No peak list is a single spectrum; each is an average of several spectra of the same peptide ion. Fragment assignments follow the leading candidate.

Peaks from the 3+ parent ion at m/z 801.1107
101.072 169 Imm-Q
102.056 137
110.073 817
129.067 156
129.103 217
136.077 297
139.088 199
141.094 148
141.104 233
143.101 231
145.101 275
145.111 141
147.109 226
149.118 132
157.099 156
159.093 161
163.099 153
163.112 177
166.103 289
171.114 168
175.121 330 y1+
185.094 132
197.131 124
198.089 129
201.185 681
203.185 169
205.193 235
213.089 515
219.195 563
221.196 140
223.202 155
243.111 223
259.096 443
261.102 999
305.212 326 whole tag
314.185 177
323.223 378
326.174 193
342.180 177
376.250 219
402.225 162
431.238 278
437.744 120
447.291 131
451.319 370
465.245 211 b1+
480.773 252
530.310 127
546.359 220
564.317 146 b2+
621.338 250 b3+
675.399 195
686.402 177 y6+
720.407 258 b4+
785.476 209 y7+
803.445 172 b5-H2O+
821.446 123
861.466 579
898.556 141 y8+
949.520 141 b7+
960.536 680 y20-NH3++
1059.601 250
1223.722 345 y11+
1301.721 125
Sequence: [+304.2054]-C[+57.0215]VGVTAGASAPDILVQNVVAR (prob. 99%)
PTMs: an iTRAQ 8-plex tag on the N-terminus and carbamidomethylation on C1 | Calculated monoisotopic mass: 2400.3102 Da | Explained intensity: 22% | Bonds covered: 10 of 20 | From protein: 4-hydroxy-3-methylbut-2-enyl diphosphate reductase (ispH, P62623) | Position in protein: 261-281 | Species: Escherichia coli

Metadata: The sample was taken from Escherichia coli. Precursor fragmentation: HCD.